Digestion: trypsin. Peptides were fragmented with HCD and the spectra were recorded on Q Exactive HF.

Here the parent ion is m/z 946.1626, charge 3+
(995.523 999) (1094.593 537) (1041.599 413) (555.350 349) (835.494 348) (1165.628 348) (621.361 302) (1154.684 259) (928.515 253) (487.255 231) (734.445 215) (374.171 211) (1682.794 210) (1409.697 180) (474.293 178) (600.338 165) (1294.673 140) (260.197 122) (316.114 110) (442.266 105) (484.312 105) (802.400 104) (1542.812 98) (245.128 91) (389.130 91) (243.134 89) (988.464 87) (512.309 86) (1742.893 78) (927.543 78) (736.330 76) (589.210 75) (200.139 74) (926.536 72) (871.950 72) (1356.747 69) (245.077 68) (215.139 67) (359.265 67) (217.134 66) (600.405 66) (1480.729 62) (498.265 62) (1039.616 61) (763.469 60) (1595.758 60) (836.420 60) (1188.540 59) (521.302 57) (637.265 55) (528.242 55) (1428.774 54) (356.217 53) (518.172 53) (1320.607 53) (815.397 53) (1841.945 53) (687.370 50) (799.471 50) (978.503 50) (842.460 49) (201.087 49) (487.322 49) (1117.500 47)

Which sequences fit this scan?
AKLELPFELISDADEAVC[Carbamidomethyl]TLFDVIK (secure)

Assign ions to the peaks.
mz,ion
200.139,b2
201.087,int(EA)
215.139,int(TL)
217.134,int(PF-CO)
243.134,int(LE)
245.077,int(DE)
245.128,int(PF)
260.197,y2
316.114,int(ADE)
356.217,int(LEL)
359.265,y3
374.171,int(PFE)
389.130,int(SDAD)
442.266,b4
474.293,y4
484.312,int(KLEL)
487.255,int(ELPF)
498.265,y8(2+)
521.302,b9(2+)
555.350,b5
600.338,int(PFELI)
621.361,y5
687.370,int(PFELIS)
734.445,y6
799.471,b7
835.494,y7
836.420,b15(2+)
871.950,b16(2+)
928.515,b8
978.503,y8-NH3
995.523,y8
1041.599,b9
1094.593,y9
1154.684,b10
1165.628,y10
1294.673,y11
1356.747,b12
1409.697,y12
1480.729,y13
1542.812,b14
1595.758,y14
1682.794,y15
1742.893,b16
1841.945,b17

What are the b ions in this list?
b2, b4, b5, b7, b8, b9, b10, b12, b14, b15, b16 and b17.

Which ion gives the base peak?
The peak at m/z 995.523 is the ion y8, which here means the last 8 residues (CTLFDVIK), charge 1+.

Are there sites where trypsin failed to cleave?
Missed sites: 1, after K2.

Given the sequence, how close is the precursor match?
Against the calculated m/z of 946.1611, the error is +1.5 ppm.